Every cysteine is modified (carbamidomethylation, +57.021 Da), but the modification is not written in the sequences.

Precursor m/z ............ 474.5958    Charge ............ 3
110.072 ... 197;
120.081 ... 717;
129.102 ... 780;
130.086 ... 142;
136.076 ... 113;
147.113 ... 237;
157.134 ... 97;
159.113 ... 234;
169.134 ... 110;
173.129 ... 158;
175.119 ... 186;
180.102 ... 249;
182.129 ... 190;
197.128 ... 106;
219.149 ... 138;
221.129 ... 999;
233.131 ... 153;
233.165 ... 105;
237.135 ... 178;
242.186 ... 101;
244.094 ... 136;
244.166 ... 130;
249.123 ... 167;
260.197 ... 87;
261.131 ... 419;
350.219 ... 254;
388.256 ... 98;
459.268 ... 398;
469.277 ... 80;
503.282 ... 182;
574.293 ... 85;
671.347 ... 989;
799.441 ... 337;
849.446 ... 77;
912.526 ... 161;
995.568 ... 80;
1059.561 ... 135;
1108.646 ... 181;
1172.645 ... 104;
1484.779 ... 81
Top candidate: VHLLQNDVDGALK
Certainty: fairly high
Modifications: none; Molecular formula: C62H104N18O20; Mass error: -1.3 ppm; Intensity explained: 24%; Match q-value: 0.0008; Protein: Leucine-rich PPR motif-containing protein, mitochondrial (LOC118265583, A0A9R0EHS7); Precursor neutral mass: 1420.766 Da; Order not shown by the fragments: V1-H2, L4-V8, G10-A11
Identified fragments: 147.113: y1, 260.197: y2, 388.256: y4, 503.282: y5, 237.135: b2, 350.219: b3, 129.102: y1-H2O, 130.086: y1-NH3, 242.186: y2-H2O, 110.072: imm(H)

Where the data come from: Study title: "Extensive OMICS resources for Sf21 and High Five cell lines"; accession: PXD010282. The study's record names Spodoptera frugiperda and Trichoplusia ni. The sample: strain: Sf21; material: cells; extract: tryptic peptides, high pH reversed-phase prefractionated; method: MaxQuant Andromeda peak list, HCD FTMS. Digested with trypsin. Note that fragments of known charge are reported as if singly charged.